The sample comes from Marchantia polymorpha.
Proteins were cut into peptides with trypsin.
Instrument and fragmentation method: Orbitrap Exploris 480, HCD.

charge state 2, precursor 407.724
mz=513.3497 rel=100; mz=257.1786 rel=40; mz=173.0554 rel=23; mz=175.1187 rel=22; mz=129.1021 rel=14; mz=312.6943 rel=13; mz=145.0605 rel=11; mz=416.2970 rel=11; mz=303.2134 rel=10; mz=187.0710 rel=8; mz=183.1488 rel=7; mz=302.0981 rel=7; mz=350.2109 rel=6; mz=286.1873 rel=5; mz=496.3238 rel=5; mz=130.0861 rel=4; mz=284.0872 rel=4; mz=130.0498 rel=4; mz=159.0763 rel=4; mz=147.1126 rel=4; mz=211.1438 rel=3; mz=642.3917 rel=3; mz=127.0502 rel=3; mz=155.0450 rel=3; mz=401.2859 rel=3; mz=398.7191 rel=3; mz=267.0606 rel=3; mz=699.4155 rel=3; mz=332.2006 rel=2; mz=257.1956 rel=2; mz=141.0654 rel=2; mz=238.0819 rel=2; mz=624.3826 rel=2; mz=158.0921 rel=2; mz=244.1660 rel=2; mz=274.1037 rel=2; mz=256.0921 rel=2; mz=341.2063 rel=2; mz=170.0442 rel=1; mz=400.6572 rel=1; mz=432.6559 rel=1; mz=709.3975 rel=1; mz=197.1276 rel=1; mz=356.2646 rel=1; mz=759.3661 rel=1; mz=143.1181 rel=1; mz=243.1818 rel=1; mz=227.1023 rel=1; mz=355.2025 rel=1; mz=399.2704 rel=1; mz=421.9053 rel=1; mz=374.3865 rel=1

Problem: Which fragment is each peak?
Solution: 145.06 -> a(2)+, 155.05 -> b(2)-H2O+, 158.09 -> y(1)-NH3+, 159.08 -> internal-GE-CO, 173.06 -> b(2)+, 175.12 -> y(1)+, 183.15 -> internal-PI-CO, 187.07 -> internal-GE, 211.14 -> internal-PI, 227.10 -> internal-EP, 257.18 -> y(4)++, 274.10 -> a(3)+, 284.09 -> b(3)-H2O+, 286.19 -> y(2)-NH3+, 302.10 -> b(3)+, 303.21 -> y(2)+, 312.69 -> y(5)-H2O++, 341.21 -> y(6)-H2O++, 350.21 -> y(6)++, 398.72 -> precursor-H2O++, 399.27 -> y(3)-NH3+, 416.30 -> y(3)+, 496.32 -> y(4)-NH3+, 513.35 -> y(4)+, 624.38 -> y(5)-H2O+, 642.39 -> y(5)+, 699.42 -> y(6)+

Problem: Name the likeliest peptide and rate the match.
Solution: {"DGEPIKR": "99%"}

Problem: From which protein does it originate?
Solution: Protein kinase domain-containing protein (AXG93_3271s1050, A0A176VPD0), residues 682 to 688 (not unique: other genes encoding it, 1).

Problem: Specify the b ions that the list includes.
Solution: b2 and b3.

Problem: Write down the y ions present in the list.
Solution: y1, y2, y3, y4, y5 and y6.

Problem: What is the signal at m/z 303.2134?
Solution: That's y(2)+ at m/z 303.2134, in other words the last 2 residues (KR), charge 1+.